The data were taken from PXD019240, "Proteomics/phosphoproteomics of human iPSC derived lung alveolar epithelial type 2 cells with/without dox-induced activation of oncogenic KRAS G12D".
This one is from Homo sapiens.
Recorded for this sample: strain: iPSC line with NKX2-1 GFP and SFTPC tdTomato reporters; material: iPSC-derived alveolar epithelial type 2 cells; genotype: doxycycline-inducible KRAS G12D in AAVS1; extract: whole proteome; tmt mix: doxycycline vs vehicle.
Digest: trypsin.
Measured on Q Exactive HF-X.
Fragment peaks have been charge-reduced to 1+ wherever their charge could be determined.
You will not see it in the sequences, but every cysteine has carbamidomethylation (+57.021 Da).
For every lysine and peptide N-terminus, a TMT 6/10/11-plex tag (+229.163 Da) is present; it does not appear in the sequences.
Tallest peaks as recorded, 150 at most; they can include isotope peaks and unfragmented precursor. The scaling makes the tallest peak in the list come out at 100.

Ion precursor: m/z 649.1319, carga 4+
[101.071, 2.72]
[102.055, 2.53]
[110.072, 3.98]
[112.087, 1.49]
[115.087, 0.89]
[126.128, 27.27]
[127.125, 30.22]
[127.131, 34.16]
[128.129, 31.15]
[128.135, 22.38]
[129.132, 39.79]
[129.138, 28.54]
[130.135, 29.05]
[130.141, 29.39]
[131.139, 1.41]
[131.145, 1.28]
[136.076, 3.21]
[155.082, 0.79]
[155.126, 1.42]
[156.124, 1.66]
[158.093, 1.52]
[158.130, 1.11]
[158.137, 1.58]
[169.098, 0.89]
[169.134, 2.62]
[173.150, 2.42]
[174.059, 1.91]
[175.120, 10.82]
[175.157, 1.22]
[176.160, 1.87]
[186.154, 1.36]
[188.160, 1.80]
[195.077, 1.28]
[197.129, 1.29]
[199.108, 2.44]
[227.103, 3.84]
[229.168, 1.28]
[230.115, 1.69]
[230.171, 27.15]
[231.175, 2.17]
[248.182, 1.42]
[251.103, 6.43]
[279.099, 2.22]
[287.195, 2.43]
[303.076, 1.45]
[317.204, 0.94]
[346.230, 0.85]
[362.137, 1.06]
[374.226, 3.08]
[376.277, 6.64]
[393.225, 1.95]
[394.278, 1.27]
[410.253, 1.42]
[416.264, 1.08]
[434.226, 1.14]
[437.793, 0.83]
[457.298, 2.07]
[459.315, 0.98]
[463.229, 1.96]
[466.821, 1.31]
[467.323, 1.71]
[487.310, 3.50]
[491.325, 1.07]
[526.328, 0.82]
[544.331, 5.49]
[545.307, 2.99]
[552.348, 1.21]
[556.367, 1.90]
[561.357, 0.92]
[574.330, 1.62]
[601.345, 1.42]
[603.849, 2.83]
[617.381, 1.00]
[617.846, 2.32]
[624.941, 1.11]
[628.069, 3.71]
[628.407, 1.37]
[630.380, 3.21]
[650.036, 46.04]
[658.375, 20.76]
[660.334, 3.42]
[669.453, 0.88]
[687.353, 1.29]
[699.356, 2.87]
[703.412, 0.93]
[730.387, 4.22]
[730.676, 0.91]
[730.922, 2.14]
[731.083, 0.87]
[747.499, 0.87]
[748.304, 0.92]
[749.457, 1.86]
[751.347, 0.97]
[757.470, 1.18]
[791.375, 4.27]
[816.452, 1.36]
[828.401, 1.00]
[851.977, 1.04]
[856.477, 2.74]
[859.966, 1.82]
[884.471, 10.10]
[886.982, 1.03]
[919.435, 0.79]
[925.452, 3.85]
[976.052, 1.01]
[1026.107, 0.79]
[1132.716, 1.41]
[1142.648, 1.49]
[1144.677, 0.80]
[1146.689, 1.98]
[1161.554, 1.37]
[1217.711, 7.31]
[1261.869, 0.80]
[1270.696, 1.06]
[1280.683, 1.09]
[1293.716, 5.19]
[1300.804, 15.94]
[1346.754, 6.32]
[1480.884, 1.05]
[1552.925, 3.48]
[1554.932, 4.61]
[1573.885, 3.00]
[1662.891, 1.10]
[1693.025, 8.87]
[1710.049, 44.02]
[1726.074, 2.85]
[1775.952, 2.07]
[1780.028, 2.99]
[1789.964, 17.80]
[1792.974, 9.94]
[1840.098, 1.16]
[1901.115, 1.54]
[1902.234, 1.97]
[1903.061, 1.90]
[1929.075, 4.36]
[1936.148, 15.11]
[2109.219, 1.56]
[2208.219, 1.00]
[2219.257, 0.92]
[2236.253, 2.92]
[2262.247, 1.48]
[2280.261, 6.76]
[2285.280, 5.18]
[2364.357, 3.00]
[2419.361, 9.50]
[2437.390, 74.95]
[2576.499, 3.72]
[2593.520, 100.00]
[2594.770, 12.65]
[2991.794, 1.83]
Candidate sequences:
  GSLGNPEPVGRPAAEQAKK (0.99)
Theoretical neutral mass: 2592.4956 Da; Error: +1.1 ppm; Explained intensity: 61%; Protein: Centrosomal protein of 170 kDa protein B (CEP170B, Q9Y4F5); Residues: 1145-1163; Neutral mass: 2592.498 Da; Stretches of unproven order: P6-E7, P8-V9, G10-R11, P12-A13, A14-E15, A17-K18
Annotated peaks: 101.071: immonium Q, 102.055: immonium E, 112.087: immonium R-NH3, 126.128: reporter ion, 127.125: reporter ion, 127.131: reporter ion, 128.129: reporter ion, 128.135: reporter ion, 129.132: reporter ion, 129.138: reporter ion, 130.135: reporter ion, 130.141: reporter ion, 131.139: reporter ion, 131.145: reporter ion, 230.171: cleaved tag, 231.175: cleaved tag 13C, 287.195: b1, 346.230: a2, 374.226: b2, 376.277: y1, 394.278: y3-NH3++, 410.253: internal PVGR, 459.315: a3, 466.821: y4++, 487.310: b3, 544.331: b4, 630.380: a5, 658.375: b5, 757.470: y10++, 856.477: a7, 884.471: b7, 1132.716: y6, 1293.716: b11, 1300.804: y8, 1693.025: y12-NH3, 1710.049: y12, 1789.964: b16, 1936.148: y14, 2593.520: p